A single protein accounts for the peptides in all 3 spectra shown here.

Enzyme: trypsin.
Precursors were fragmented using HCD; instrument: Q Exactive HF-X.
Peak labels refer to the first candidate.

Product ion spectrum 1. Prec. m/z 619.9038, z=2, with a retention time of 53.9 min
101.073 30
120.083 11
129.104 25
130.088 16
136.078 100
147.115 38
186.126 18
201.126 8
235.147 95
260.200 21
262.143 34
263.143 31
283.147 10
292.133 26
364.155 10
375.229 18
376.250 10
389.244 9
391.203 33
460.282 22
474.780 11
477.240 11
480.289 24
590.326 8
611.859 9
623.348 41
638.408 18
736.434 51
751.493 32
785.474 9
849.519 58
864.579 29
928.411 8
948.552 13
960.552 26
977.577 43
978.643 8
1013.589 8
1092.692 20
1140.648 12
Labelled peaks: 129.104 is y1-18 | 130.088 is y1-17 | 147.115 is y1 | 262.143 is y2 | 375.229 is y3 | 376.250 is b7^2 | 638.408 is b6 | 751.493 is b7 | 864.579 is b8 | 1092.692 is b10
Peptide matches: {"RLPSALLLLDK": 0.99}

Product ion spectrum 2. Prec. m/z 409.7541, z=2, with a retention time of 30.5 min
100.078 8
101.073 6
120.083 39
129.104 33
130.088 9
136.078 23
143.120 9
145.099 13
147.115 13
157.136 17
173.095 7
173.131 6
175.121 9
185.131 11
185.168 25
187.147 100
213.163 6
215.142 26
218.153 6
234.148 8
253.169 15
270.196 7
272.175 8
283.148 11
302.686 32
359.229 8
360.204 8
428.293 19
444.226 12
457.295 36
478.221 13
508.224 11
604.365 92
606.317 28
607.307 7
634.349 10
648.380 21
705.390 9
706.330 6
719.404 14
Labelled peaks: 120.083 is Imm-F | 175.121 is y1 | 187.147 is a2 | 215.142 is b2 | 272.175 is y2 | 302.686 is y5^2 | 359.229 is y6^2 | 457.295 is y4 | 604.365 is y5
Peptide matches: {"TLFGKPR": 0.99}

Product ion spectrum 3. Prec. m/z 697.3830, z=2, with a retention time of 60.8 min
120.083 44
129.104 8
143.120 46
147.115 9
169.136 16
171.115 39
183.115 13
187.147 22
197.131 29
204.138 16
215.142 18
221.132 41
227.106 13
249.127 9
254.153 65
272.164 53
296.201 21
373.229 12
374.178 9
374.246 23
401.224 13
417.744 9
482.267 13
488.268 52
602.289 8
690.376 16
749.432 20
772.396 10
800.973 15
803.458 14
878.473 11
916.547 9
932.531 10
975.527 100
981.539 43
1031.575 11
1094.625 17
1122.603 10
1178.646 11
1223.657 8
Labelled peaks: 120.083 is Imm-F | 129.104 is y1-18 | 143.120 is a2 | 147.115 is y1 | 171.115 is b2 | 187.147 is internal IT-28 | 197.131 is internal IT-18 | 204.138 is y2 | 215.142 is internal IT | 221.132 is internal TF-28 | 227.106 is internal PE | 249.127 is internal TF | 254.153 is b3-18 | 272.164 is b3 | 374.178 is internal FPE | 374.246 is y4 | 401.224 is b4-18 | 488.268 is y9^2 | 602.289 is internal PEFID | 749.432 is y7 | 878.473 is y8 | 975.527 is y9 | 1122.603 is y10 | 1223.657 is y11
Peptide matches: {"GITFPEFIDGIGK": 0.99}

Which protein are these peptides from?
Uncharacterized protein (BTBSAS_10172, A0A1D2LE98, Brochothrix thermosphacta).

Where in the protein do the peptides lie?
GITFPEFIDGIGK (27-39), RLPSALLLLDK (41-51), TLFGKPR (172-178).

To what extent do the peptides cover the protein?
Covered: 31 of 258 residues = 12%.